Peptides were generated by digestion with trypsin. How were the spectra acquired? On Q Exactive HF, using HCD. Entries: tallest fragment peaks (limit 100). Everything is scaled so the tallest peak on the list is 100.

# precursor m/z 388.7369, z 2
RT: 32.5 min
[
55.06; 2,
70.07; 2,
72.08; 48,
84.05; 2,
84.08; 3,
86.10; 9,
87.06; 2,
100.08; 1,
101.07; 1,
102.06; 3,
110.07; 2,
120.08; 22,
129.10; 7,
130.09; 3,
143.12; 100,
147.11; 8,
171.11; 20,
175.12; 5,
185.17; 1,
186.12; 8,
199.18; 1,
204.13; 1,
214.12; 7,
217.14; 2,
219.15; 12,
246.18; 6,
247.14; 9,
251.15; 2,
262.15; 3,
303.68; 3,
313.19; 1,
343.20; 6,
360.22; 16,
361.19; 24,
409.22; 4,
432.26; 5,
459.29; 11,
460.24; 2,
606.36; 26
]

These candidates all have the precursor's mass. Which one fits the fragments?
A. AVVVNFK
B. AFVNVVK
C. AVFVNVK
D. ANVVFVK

Best fit: C
Ion matches (b and y): 4 for A, 3 for B, 7 for C and 2 for D.

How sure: firm
Ion assignments:
147.11 y1
246.18 y2
360.22 y3
459.29 y4
606.36 y5
303.68 y5^2
171.11 b2
129.10 y1-H2O
130.09 y1-NH3
343.20 y3-NH3
143.12 a2
186.12 VN-CO internal
214.12 VN internal
219.15 VF-CO internal
247.14 VF internal
313.19 VNV internal
361.19 FVN internal
72.08 Imm-V
84.08 Imm-K-NH3
87.06 Imm-N
120.08 Imm-F